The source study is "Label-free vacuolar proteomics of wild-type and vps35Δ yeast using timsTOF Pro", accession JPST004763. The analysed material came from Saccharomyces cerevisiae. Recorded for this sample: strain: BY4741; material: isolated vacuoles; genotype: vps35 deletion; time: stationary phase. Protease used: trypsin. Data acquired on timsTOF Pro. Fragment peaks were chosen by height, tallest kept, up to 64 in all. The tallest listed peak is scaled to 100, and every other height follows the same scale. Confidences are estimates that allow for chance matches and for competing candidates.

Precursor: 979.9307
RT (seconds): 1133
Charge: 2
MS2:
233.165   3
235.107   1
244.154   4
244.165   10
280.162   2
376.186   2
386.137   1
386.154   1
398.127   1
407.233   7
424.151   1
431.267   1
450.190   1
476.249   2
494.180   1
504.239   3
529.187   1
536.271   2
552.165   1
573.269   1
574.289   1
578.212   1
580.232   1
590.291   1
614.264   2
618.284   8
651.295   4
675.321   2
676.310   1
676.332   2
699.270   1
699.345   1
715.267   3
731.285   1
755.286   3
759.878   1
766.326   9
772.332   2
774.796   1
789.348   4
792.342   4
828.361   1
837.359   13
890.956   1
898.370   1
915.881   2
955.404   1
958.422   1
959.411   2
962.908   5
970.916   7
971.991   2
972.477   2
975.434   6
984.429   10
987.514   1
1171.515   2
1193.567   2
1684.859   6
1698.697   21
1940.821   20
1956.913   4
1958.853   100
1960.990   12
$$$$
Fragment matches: 233.165 (a2); 244.165 (y2); 376.186 (b3); 407.233 (y3); 476.249 (a4); 504.239 (b4); 536.271 (y4); 590.291 (a5); 618.284 (b5); 651.295 (y5); 675.321 (b6); 766.326 (y6); 772.332 (b7-NH3); 789.348 (b7); 792.342 (y13^2); 837.359 (y7); 970.916 (precursor-H2O^2); 975.434 (b8); 984.429 (y8); 1698.697 (y14); 1958.853 (precursor)
Proposed peptides:
1. FIDQNGNWFADDEYPK: 0.99
Mods: none
Chemical formula: C90H119N21O29
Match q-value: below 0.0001
Protein: ULP1-interacting protein 4 (UIP4, Q08926)
Residues: 61-76
Protein's organism: Saccharomyces cerevisiae
Neutral mass: 1957.847 Da
Residues whose order the peaks leave open: F1-I2, P15-K16